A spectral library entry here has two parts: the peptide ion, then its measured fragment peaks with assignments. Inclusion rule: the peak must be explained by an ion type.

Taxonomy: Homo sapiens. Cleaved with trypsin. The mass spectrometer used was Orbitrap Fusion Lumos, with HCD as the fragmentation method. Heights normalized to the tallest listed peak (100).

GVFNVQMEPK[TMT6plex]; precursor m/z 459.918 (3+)
BEGIN PEAKS
473.33	100 y2+
376.28	54 y1+
230.17	25 tag ion
120.08	25 imm F
237.17	21 y2++
262.12	20 internal FN
361.19	7 internal VFN
584.36	6 y3-H2O+
733.41	6 y4+
517.28	5 b5+
228.13	4 internal VQ
261.09	3 internal ME
628.31	3 b6-NH3+
500.25	3 b5-NH3+
418.21	3 b4+
END PEAKS
Match confidence: near certain, 99%

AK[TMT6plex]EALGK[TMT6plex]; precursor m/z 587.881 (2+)
BEGIN PEAKS
230.17	100 tag ion
433.30	65 y2+
617.42	48 y4+
746.46	47 y5+
558.35	46 b3+
629.38	41 b4+
742.46	41 b5+
546.38	37 y3+
376.28	34 y1+
429.30	30 b2+
552.36	23 y6++
799.49	20 b6+
578.88	16 prec-H2O++
714.47	15 a5+
530.35	8 a3+
728.45	7 y5-H2O+
END PEAKS
Match confidence: near certain, 99%

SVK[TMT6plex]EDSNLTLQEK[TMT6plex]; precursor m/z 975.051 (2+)
BEGIN PEAKS
230.17	100 tag ion
376.27	72 y1+
966.54	47 prec-NH3++
788.44	41 b5+
586.38	29 internal VK[TMT6plex]E
1161.66	29 y8+
633.37	29 y3+
505.32	26 y2+
989.50	24 b7+
544.37	23 b3+
847.51	18 y5+
746.46	13 y4+
1074.62	12 y7+
END PEAKS
Match confidence: near certain, 99%

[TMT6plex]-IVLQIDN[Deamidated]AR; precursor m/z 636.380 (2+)
BEGIN PEAKS
246.16	100 y2+
1026.60	46 b7+
230.17	37 tag ion
442.32	29 b2+
343.25	28 b1+
683.46	25 b4+
929.50	24 y8+
361.18	22 y3+
555.41	21 b3+
315.26	17 a1+
911.57	16 b6+
175.12	15 y1+
830.44	12 y7+
796.55	6 b5+
717.35	5 y6+
158.09	5 y1-NH3+
229.13	5 y2-NH3+
344.15	3 y3-NH3+
627.37	3 prec-H2O++
655.47	3 a4+
589.30	3 y5+
END PEAKS
Match confidence: near certain, 99%